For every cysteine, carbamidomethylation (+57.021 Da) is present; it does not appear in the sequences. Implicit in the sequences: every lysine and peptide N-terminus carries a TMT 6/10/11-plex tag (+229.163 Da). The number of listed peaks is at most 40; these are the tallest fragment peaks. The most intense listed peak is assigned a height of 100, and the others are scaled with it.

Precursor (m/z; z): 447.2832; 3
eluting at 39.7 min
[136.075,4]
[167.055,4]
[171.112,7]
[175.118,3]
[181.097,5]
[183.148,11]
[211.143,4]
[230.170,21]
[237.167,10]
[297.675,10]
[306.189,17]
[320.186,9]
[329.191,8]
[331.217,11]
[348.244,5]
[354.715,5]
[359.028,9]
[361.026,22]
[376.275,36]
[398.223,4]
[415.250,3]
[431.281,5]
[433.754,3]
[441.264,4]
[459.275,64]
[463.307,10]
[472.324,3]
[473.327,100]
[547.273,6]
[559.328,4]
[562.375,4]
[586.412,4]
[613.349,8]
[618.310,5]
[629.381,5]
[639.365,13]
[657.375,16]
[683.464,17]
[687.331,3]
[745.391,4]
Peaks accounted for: y1 = 376.28, y2 = 473.33, y2²⁺ = 237.17, y3 = 586.41, y4 = 683.46, b1 = 331.22, b2 = 459.28, b4 = 657.38, b2-H2O = 441.26, b4-H2O = 639.37, a2 = 431.28, a4 = 629.38, int. PL-CO = 183.15, int. PL = 211.14, cleaved tag = 230.17
Peptide call: TQPTPLPK, 99%
Modifications: only the fixed ones | Elemental formula: C56[13C]8H108N12[15N]2O16 | Calculated mass: 1338.8277 Da | Error: +0.1 ppm | Intensity explained: 66% | Backbone bonds with an ion: 6 of 7 | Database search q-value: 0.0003 | Protein match: Microtubule-associated protein (MAP4, A0ABI8AQJ9) | Protein positions: 1826-1833 | Neutral mass: 1338.828 Da | Residues the ladder does not order: P3-T4

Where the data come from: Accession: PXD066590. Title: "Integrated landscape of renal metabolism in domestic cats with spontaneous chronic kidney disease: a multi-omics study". The biological source of the sample is Felis catus. The sample: material: kidney cortex. Cleaved with trypsin. Mass spectrometer used: Orbitrap Fusion Lumos.